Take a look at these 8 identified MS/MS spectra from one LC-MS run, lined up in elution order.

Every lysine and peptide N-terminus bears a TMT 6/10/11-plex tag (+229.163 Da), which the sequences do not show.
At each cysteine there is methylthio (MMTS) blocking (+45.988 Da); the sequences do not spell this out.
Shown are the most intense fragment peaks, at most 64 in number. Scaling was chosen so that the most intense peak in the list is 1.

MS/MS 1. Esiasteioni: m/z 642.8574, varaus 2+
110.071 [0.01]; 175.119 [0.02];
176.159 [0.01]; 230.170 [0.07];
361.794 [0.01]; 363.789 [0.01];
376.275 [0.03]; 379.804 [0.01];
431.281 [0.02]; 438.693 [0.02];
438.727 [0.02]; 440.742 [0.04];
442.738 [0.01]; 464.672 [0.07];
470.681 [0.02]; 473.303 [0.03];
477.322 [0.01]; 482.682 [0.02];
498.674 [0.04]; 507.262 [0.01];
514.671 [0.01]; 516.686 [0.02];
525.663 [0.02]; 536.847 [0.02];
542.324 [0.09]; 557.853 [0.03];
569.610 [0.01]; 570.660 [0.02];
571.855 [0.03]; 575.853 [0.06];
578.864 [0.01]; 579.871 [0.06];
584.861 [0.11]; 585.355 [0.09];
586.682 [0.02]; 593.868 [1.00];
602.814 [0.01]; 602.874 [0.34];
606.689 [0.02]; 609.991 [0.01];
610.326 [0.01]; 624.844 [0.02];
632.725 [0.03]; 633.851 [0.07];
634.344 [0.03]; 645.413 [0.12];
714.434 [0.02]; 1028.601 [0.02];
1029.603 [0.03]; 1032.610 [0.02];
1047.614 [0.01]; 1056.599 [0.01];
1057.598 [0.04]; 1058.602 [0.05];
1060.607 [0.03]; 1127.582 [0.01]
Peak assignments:
376.28: y1 +K
477.32: y2 +T
645.41: y4 +PA
473.30: b2 +SR
714.43: y5-H3PO4
542.32: b3-H3PO4
593.87: precursor-H3PO4^2
633.85: precursor-H2O^2
634.34: precursor-NH3^2
230.17: tag ion
Best match: SRS(+79.97)PATK
Est. probability: 0.95

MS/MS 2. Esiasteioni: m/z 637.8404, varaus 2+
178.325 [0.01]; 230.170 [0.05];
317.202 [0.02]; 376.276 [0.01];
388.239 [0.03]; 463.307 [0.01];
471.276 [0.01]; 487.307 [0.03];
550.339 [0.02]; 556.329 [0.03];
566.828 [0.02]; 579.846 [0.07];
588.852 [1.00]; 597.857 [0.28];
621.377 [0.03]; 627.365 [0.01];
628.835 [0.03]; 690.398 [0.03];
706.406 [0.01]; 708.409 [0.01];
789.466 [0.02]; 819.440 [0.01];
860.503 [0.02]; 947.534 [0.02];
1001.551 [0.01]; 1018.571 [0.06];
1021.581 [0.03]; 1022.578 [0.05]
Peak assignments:
376.28: y1 +K
463.31: y2 +S
550.34: y3 +S
621.38: y4 +A
317.20: b1 +S
388.24: b2 +A
487.31: b3 +V
690.40: y5-H3PO4
789.47: y6-H3PO4
860.50: y7-H3PO4
556.33: b4-H3PO4
627.37: b5-H3PO4
588.85: precursor-H3PO4^2
628.84: precursor-H2O^2
230.17: tag ion
Best match: SAVS(+79.97)ASSK
Est. probability: 0.99

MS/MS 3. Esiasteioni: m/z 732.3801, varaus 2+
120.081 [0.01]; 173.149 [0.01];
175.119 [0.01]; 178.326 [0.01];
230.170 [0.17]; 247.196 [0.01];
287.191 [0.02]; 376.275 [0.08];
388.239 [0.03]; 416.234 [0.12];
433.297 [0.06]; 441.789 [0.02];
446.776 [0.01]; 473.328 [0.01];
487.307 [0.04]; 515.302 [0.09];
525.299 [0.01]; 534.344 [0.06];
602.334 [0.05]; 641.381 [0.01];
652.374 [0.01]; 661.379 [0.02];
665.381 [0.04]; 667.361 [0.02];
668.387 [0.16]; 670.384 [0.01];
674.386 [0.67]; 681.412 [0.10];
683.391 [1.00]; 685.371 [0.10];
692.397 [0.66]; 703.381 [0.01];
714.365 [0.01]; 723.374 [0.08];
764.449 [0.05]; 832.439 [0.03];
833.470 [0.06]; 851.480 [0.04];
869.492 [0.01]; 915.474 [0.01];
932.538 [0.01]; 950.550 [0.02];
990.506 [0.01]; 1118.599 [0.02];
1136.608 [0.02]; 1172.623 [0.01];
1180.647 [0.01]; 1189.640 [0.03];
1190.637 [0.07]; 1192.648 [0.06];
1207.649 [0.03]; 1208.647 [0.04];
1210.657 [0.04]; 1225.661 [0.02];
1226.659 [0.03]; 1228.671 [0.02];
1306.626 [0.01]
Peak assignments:
376.28: y1 +K
433.30: y2 +G
534.34: y3 +T
681.41: y4 +F
287.19: b1 +G
416.23: b2 +E
515.30: b3 +V
602.33: b4 +S
764.45: y5-H3PO4
851.48: y6-H3PO4
950.55: y7-H3PO4
685.37: b5-H3PO4
832.44: b6-H3PO4
990.51: b8-H3PO4
388.24: a2
487.31: a3
683.39: precursor-H3PO4^2
723.37: precursor-H2O^2
120.08: imm(F)
230.17: tag ion
Best match: GEVST(+79.97)FTGK
Est. probability: 0.98

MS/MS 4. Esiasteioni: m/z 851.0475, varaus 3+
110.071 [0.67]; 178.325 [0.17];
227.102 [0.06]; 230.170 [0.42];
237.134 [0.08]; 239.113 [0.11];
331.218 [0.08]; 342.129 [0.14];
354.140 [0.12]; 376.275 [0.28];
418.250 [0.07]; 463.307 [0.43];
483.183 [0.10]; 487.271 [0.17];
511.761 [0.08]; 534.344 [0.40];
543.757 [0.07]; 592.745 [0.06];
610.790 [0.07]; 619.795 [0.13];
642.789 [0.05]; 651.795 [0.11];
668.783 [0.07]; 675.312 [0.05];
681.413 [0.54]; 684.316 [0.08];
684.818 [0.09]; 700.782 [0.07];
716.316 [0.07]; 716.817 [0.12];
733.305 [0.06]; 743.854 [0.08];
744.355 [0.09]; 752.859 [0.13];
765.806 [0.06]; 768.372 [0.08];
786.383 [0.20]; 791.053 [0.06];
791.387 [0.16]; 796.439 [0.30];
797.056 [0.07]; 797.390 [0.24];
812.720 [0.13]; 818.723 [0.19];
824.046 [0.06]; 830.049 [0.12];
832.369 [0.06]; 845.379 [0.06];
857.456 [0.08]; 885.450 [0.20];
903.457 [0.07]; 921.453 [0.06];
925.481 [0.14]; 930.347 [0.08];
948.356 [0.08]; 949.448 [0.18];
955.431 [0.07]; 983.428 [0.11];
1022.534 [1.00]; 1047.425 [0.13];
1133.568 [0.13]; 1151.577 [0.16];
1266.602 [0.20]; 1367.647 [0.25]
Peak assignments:
376.28: y1 +K
463.31: y2 +S
534.34: y3 +A
681.41: y4 +F
796.44: y5 +D
925.48: y6 +E
1022.53: y7 +P
1151.58: y8 +E
1266.60: y9 +D
1367.65: y10 +T
752.86: y11^2 +H
331.22: b1 +T
418.25: b2 +S
948.36: b6
1047.43: b7 +V
592.75: b8^2 +H
700.78: b10^2 +TD
1133.57: y8-H2O
743.85: y11-H2O^2
487.27: b3-H3PO4
930.35: b6-H2O
949.45: b7-H3PO4
983.43: b7-CH4SO
543.76: b8-H3PO4^2
651.80: b10-H3PO4^2
716.32: b11-H3PO4^2
845.38: precursor-NH3^3
227.10: internal-EP
237.13: internal-VH
239.11: internal-HT
342.13: internal-DEP
354.14: internal-HTD
483.18: internal-HTDE
110.07: imm(H)
230.17: tag ion
744.36: y11-H2O^2 isotope
Best match: TSS(+79.97)M(+15.99)SEVHTDEPEDFASK
Est. probability: 0.90
Not ruled out: TSSM(+15.99)S(+79.97)EVHTDEPEDFASK (confidence 0.05)
The fragments leave the site open.

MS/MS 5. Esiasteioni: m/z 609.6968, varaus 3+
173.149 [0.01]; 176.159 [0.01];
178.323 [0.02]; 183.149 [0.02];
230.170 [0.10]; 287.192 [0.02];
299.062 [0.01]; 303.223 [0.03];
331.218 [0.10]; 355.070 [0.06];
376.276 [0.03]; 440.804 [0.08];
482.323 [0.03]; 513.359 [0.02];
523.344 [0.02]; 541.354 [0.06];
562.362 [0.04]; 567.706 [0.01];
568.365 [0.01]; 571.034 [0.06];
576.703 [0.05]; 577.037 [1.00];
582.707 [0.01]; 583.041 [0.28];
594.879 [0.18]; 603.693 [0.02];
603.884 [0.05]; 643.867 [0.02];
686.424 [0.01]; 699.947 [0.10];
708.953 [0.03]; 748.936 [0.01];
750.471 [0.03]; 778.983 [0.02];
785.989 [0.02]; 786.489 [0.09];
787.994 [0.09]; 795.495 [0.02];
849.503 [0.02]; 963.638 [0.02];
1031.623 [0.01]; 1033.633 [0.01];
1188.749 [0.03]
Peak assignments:
376.28: y1 +K
523.34: y2 +F
440.80: y3^2 +K
643.87: y6^2 +PQT(+79.97)
748.94: y8^2 +PI
331.22: b1 +T
541.35: b3 +PI
963.64: y4-H3PO4
482.32: y4-H3PO4^2
1188.75: y6-H3PO4
594.88: y6-H3PO4^2
699.95: y8-H3PO4^2
849.50: b6-H3PO4
603.88: b7-H3PO4^2
303.22: a1
513.36: a3
577.04: precursor-H3PO4^3
603.69: precursor-H2O^3
230.17: tag ion
Best match: TPIPQT(+79.97)KFK
Est. probability: 0.99

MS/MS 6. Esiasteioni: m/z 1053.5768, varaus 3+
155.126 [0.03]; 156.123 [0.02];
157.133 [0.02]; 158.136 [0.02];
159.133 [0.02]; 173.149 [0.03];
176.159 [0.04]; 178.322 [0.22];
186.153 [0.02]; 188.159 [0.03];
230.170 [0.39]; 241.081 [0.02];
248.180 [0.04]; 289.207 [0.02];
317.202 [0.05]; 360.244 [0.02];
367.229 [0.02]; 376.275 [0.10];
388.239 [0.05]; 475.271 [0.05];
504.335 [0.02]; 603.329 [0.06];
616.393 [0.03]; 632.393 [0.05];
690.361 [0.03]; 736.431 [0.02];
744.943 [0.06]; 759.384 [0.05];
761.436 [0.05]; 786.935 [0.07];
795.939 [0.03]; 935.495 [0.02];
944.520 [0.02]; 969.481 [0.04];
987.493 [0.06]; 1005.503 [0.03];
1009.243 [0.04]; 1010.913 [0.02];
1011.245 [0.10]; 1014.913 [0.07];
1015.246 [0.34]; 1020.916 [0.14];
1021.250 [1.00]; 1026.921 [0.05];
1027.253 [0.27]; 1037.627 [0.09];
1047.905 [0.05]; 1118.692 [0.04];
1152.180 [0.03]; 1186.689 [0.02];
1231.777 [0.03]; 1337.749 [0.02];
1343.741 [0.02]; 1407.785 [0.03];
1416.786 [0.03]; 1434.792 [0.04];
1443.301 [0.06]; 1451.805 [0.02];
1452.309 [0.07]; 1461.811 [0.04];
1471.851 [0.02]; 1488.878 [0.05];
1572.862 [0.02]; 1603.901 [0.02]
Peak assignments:
376.28: y1 +K
504.34: y2 +Q
632.39: y3 +Q
761.44: y4 +E
1118.69: y5 +K
1231.78: y6 +L
616.39: y6^2
1488.88: y8 +QE
744.94: y8^2
1603.90: y9 +D
1037.63: y11^2 +KL
317.20: b1 +S
388.24: b2 +A
475.27: b3 +S
603.33: b4 +Q
690.36: b5 +S
1471.85: y8-NH3
736.43: y8-NH3^2
759.38: b6-H3PO4
987.49: b8-H3PO4
1572.86: b11-H3PO4
786.94: b11-H3PO4^2
289.21: a1
360.24: a2
1020.92: precursor-H3PO4^3
1047.91: precursor-NH3^3
230.17: tag ion
Best match: SASQSS(+79.97)LDKLDQELKEQQK
Est. probability: 0.95

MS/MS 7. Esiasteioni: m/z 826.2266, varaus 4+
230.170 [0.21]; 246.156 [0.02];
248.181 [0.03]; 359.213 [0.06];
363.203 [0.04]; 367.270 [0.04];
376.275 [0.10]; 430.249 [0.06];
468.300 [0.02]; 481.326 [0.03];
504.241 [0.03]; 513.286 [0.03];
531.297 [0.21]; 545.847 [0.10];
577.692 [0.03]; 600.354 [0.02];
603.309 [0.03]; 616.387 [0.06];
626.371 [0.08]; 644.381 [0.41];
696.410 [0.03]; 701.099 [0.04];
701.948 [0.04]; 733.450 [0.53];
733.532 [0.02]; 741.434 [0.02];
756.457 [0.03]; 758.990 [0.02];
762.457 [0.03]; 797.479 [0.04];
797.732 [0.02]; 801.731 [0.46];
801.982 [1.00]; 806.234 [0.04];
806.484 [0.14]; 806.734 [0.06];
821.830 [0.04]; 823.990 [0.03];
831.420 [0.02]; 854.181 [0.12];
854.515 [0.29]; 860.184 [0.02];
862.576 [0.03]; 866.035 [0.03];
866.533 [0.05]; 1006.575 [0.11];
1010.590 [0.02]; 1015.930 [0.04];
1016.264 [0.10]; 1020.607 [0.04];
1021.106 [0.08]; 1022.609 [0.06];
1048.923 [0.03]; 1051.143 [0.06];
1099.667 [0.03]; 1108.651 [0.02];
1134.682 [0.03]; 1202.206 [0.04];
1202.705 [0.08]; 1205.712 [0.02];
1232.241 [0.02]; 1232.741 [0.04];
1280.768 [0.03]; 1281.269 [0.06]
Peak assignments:
376.28: y1 +K
733.53: y2 +K
367.27: y2^2
862.58: y3 +E
481.33: y4^2 +V
545.85: y5^2 +E
1205.71: y6 +D
696.41: y8^2 +SV
823.99: y11^2 +AAL
1051.14: y13^2 +PK
701.10: y13^3
1099.67: y14^2 +P
733.45: y14^3
359.21: b1 +E
430.25: b2 +A
531.30: b3 +T
644.38: b4 +L
741.43: b5 +P
1232.24: y17-H3PO4^2
1280.77: y18-H3PO4^2
513.29: b3-H2O
626.37: b4-H2O
1006.58: b8-H3PO4
616.39: a4
801.73: precursor-H3PO4^4
230.17: tag ion
801.98: precursor-H3PO4^4 isotope
1232.74: y17-H3PO4^2 isotope
1281.27: y18-H3PO4^2 isotope
Best match: EATLPPVS(+79.97)PPKAALSVDEVEKK
Est. probability: 0.99

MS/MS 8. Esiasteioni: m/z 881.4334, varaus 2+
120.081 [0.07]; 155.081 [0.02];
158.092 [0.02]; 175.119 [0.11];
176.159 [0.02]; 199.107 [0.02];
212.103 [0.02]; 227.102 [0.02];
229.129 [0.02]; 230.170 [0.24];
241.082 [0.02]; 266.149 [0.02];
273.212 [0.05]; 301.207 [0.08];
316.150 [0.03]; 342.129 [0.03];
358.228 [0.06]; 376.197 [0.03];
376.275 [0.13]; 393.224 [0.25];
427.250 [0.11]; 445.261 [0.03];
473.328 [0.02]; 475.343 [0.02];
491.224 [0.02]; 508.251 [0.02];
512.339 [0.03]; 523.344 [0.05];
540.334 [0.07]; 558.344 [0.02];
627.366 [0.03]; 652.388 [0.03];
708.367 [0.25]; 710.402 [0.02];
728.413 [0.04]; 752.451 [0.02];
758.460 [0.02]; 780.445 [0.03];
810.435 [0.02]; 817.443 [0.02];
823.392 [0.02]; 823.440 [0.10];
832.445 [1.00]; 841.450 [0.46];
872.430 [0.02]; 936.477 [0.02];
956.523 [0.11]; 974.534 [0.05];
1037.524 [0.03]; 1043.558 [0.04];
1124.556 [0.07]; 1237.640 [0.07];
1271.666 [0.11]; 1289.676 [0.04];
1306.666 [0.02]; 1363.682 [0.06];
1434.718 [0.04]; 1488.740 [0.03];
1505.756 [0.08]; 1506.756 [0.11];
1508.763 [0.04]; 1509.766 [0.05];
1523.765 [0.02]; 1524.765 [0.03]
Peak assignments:
175.12: y1 +R
393.22: y3 +FA
508.25: y4 +D
708.37: y6 +SL
823.39: y7 +D
936.48: y8 +L
1037.52: y9 +T
1124.56: y10 +S
1237.64: y11 +I
301.21: b1 +A
358.23: b2 +G
158.09: y1-NH3
229.13: y2-NH3
376.20: y3-NH3
491.22: y4-NH3
1306.67: y12-H3PO4
1363.68: y13-H3PO4
427.25: b3-H3PO4
540.33: b4-H3PO4
627.37: b5-H3PO4
728.41: b6-H3PO4
956.52: b8-H3PO4
1043.56: b9-H3PO4
1271.67: b11-H3PO4
273.21: a1
832.45: precursor-H3PO4^2
872.43: precursor-H2O^2
316.15: internal-LDS
120.08: imm(F)
230.17: tag ion
Best match: AGS(+79.97)ISTLDSLDFAR
Est. probability: 0.95

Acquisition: Sample: Mus musculus. Digestion was done with trypsin. Acquired on Orbitrap Fusion Lumos.